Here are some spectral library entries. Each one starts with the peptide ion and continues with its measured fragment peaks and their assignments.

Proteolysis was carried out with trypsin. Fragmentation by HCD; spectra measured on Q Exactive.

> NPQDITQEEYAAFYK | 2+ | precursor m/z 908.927
(120.081 179) = immonium F
(129.103 205) = y(1)-H2O
(136.076 334) = immonium Y
(147.113 214) = y(1)
(207.691 121)
(212.103 144) = b(2)
(226.119 215) = internal PQ
(228.134 137)
(244.093 124) = internal QD
(262.126 142)
(306.108 139)
(310.176 298) = y(2)
(323.135 189) = b(3)-NH3
(340.162 190) = b(3)
(341.144 404) = internal PQD
(389.182 627)
(390.185 999)
(421.135 159)
(438.163 253) = b(4)-NH3
(454.226 140) = internal PQDI
(455.187 291) = b(4)
(457.244 275) = y(3)
(462.261 160)
(488.250 145)
(489.256 354)
(490.255 458)
(528.284 258) = y(4)
(599.322 207) = y(5)
(673.365 124)
(707.377 143)
(708.388 330)
(709.385 542)
(762.379 171) = y(6)
(869.983 140)
(1020.461 211) = y(8)
(1148.516 165) = y(9)
(1249.586 386) = y(10)
(1250.574 250)
(1362.648 138) = y(11)
(1477.666 205) = y(12)
How sure: near certain, 99%

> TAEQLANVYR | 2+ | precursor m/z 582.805
(110.072 190)
(120.081 338)
(129.066 158)
(129.102 360)
(136.076 238) = immonium Y
(145.097 794) = a(2)
(147.077 158)
(166.086 515)
(173.092 723) = b(2)
(175.072 472)
(175.119 327) = y(1)
(197.130 94)
(215.139 409)
(235.107 400)
(240.098 305) = internal EQ-H2O
(243.134 647)
(253.118 167)
(258.109 201) = internal EQ
(263.104 116)
(302.134 165) = b(3)
(304.129 205)
(312.180 94)
(322.139 162)
(330.165 166)
(338.183 238) = y(2)
(340.150 206)
(353.180 152)
(399.189 99)
(423.237 94)
(430.194 92) = b(4)
(437.251 145) = y(3)
(538.272 268)
(551.294 402) = y(4)
(622.331 999) = y(5)
(685.334 162)
(735.414 810) = y(6)
(846.447 138) = y(7)-NH3
(863.474 483) = y(7)
(901.428 189)
(992.516 495) = y(8)
How sure: near certain, 99%

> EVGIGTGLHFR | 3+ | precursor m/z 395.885
(110.072 51) = immonium H
(120.081 220) = immonium F
(131.082 65)
(136.076 52)
(143.118 524)
(149.023 286)
(159.076 45)
(166.086 47)
(171.113 78)
(175.119 129) = y(1)
(183.113 286)
(198.088 54)
(201.124 224) = a(2)
(203.118 63)
(211.108 77) = b(2)-H2O
(221.129 46)
(221.961 766)
(230.127 96) = y(3)++
(239.971 605)
(248.947 58)
(251.121 77)
(264.143 53)
(266.959 222)
(275.990 61)
(278.023 999)
(296.034 358)
(315.179 96) = y(5)++
(322.187 120) = y(2)
(340.024 131)
(353.218 52)
(365.703 81) = y(6)++
(385.208 113) = y(7)-H2O++
(394.214 159) = y(7)++
(459.246 185) = y(3)
(542.275 84)
(550.296 66)
(572.331 47) = y(4)
(629.352 180) = y(5)
(643.320 45)
(787.421 219) = y(7)
How sure: near certain, 99%

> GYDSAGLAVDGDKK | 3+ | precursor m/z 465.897
(110.072 177)
(116.071 82)
(120.081 221)
(129.103 512) = y(1)-H2O
(130.086 78) = y(1)-NH3
(136.076 999) = immonium Y
(143.118 135) = internal GL-CO
(147.113 159) = y(1)
(155.081 84)
(159.077 84) = internal SA
(171.113 73) = internal GL
(173.129 104)
(175.071 72) = internal DS-CO
(175.119 123)
(185.056 100) = internal DS-H2O
(185.093 81)
(187.072 63)
(193.097 838) = a(2)
(197.128 66)
(203.066 64) = internal DS
(207.489 93)
(207.510 66)
(221.092 114) = b(2)
(251.151 82)
(256.093 113)
(275.207 166) = y(2)
(278.113 98)
(331.123 79) = internal DSAG
(360.030 147)
(361.027 355)
(362.026 484)
(431.088 71)
(432.087 209)
(438.318 116)
(447.253 125) = y(4)
(562.280 122) = y(5)
(661.349 151) = y(6)
(673.383 100)
(732.388 236) = y(7)
(902.497 117) = y(9)
How sure: near certain, 99%

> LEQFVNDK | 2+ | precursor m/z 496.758
(110.072 122)
(120.081 155) = immonium F
(129.102 407) = y(1)-H2O
(130.086 76) = y(1)-NH3
(136.076 546)
(143.118 102)
(147.113 207) = y(1)
(175.119 178)
(197.128 96)
(215.139 999) = a(2)
(240.098 85)
(243.134 353) = b(2)
(244.134 81)
(249.091 82)
(262.140 221) = y(2)
(265.118 204)
(277.085 85)
(293.114 72)
(359.157 155) = y(3)-NH3
(366.689 161) = y(6)-H2O++
(376.182 537) = y(3)
(387.166 84)
(402.245 77)
(458.227 81) = y(4)-NH3
(458.309 95)
(475.251 347) = y(4)
(531.289 77)
(578.262 98)
(602.326 284)
(622.320 398) = y(5)
(701.394 308)
(707.303 86)
(715.428 97)
(732.368 171) = y(6)-H2O
(733.354 363) = y(6)-NH3
(750.378 241) = y(6)
(830.441 99)
(854.433 76)
(861.408 82) = y(7)-H2O
(879.421 217) = y(7)
How sure: near certain, 99%

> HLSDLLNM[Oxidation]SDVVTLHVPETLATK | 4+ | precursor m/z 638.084
(110.072 890) = immonium H
(120.081 212)
(129.102 307) = y(1)-H2O
(130.087 120) = y(1)-NH3
(133.061 756)
(136.076 204)
(147.113 192) = y(1)
(159.092 139)
(185.129 256) = internal LA
(187.072 177)
(199.180 216)
(204.098 309)
(214.119 119)
(223.155 186) = a(2)
(248.161 116) = y(2)
(251.151 416) = b(2)
(262.086 130) = internal NM[Oxidation]
(275.135 117)
(319.200 122) = y(3)
(338.181 122) = b(3)
(400.197 168)
(453.209 432) = b(4)
(498.274 126) = y(9)++
(510.270 124)
(538.295 179) = a(5)
(566.295 791) = b(5)
(605.344 131) = y(11)++
(623.350 142)
(651.381 121) = a(6)
(655.375 134)
(679.379 422) = b(6)
(752.394 268)
(759.425 999) = y(7)
(793.417 179) = b(7)
(805.439 170) = y(15)++
(858.496 225) = y(8)
(865.480 118)
(980.510 235)
(995.534 245) = y(9)
(1093.582 141)
How sure: very likely, 90%